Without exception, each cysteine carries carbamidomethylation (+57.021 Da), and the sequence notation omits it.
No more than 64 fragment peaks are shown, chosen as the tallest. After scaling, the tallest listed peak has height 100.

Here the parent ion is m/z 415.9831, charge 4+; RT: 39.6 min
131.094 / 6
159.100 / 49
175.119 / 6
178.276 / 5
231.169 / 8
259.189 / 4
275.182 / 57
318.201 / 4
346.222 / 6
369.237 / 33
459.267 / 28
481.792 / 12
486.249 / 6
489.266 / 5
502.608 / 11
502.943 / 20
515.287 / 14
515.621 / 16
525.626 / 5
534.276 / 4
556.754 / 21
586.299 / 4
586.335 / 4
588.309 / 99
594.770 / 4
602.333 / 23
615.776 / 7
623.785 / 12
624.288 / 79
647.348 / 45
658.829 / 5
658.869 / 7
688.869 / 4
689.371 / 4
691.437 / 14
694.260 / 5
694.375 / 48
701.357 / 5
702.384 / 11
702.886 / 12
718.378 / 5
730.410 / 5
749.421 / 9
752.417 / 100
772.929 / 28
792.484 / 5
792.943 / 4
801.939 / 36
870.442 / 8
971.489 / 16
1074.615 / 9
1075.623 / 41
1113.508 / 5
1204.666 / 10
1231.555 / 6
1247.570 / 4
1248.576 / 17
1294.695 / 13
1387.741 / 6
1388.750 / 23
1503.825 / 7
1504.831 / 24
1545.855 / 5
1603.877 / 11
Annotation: 175.119 is y1 +R, 159.100 is z1 +R, 369.237 is z3 +LP, 691.437 is z6 +KPP, 346.222 is z6 2+, 792.484 is z7 +T, 1074.615 is z10 +QPG, 602.333 is z11 2+ +E, 1387.741 is z13 +SP, 694.375 is z13 2+, 515.287 is z14 3+ +R, 275.182 is c2 +TR, 459.267 is c4 +SP, 588.309 is c5 +E, 870.442 is c8 +QPG, 971.489 is c9 +T, 486.249 is c9 2+, 647.348 is c12 2+ +KPP, 1503.825 is c14 +LP, 752.417 is c14 2+, 1075.623 is z10+H, 1204.666 is z11+H, 1388.750 is z13+H, 515.621 is z14 3+ 13C
Rank 1: TRSPEQPGTKPPLPR
P(correct): 0.99
Monoisotopic mass: 1659.9057 Da | Error: -1.4 ppm | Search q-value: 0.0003 | Species: Mus musculus | Observed mass: 1659.903 Da

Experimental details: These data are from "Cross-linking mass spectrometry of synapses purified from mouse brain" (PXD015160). This one is from Mus musculus. Experimental condition: material: hippocampal synaptosomes; treatment: DSSO cross-linking. Digestion enzyme: trypsin. The fragmentation method was ETD, and the measurements were made on LTQ Orbitrap.